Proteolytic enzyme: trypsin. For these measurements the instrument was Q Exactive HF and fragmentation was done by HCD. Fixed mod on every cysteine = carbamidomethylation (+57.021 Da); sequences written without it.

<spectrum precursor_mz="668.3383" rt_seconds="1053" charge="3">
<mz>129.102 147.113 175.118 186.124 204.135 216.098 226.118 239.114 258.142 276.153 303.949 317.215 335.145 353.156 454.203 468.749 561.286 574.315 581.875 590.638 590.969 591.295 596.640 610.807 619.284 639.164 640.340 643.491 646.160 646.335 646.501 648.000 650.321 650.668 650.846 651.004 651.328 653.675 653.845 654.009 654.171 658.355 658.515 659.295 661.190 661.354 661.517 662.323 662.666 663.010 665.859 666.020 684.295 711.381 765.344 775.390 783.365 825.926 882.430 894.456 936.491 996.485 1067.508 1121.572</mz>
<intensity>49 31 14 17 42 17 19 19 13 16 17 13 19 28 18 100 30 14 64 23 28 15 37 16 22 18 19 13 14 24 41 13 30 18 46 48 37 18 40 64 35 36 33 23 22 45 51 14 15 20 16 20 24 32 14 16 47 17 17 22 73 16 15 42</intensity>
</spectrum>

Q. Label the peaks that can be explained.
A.
y(1)-H2O: 129.102
y(1): 147.113
y(2)-H2O: 186.124
y(2): 204.135
b(2): 216.098
internal GAP: 226.118
y(3): 317.215
b(3)-H2O: 335.145
b(3): 353.156
b(4): 454.203
y(8)(2+): 468.749
y(11)(2+): 561.286
y(5): 574.315
y(17)(3+): 596.640
prec-NH3(3+): 662.666
b(6): 684.295
y(6): 711.381
b(7)-H2O: 765.344
b(7): 783.365
y(16)(2+): 825.926
b(8): 882.430
y(17)(2+): 894.456
y(8): 936.491
b(10): 996.485
b(11): 1067.508
y(11): 1121.572

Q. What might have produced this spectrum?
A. SQHTTEVVGGAPQHEQIGK
How sure: 99%
Alternative assignments: none found